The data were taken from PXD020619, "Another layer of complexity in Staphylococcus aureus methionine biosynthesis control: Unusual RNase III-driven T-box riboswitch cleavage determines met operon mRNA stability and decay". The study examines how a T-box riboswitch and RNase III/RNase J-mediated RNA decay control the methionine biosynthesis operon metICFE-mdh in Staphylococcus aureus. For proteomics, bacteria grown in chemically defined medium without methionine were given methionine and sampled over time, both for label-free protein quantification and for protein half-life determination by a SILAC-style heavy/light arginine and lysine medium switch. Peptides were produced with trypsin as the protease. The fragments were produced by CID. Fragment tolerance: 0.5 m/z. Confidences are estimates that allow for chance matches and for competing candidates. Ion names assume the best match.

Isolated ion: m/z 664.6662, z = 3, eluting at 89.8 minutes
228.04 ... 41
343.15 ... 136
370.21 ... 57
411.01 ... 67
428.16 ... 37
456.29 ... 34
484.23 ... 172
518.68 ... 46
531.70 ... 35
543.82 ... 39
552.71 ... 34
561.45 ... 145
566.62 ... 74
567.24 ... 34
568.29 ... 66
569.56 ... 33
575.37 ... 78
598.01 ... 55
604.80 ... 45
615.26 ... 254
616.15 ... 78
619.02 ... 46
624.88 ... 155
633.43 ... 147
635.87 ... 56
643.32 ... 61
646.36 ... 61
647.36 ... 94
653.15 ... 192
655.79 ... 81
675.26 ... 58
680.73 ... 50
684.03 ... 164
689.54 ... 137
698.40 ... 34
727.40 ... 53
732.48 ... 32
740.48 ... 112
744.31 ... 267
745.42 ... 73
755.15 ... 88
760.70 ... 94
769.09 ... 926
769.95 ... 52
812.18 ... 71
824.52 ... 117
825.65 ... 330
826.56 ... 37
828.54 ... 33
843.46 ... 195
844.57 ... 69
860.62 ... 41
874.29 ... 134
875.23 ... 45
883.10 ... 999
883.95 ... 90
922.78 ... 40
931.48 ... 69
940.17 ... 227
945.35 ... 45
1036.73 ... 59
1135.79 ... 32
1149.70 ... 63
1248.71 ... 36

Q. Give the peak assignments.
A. y16++ (883.10), y14++ (769.09), y15++ (825.65), y6 (744.31), y5 (615.26), y17++ (940.17), y7 (843.46), y4 (484.23), y12++ (684.03), y11++ (633.43), b13++ (689.54), b3 (343.15), y13++ (740.48), b14++ (755.15), b11++ (575.37), y5 M+1 (616.15), y6 M+1 (745.42), y7 M+1 (844.57), b11 (1149.70), y3 (370.21), b7 (727.40), b10++ (518.68), y10++ (604.80), b2 (228.04), b12 (1248.71), b4 (456.29)

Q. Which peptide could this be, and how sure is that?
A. LNDLGLTGHDIVEMNGQR(+10) - 99%

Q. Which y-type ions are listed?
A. y3, y4, y5, y6, y7, y10, y11, y12, y13, y14, y15, y16 and y17.

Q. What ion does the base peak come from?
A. Identity of m/z 883.10: y16++ - the last 16 residues (DLGLTGHDIVEMNGQR), charge 2+.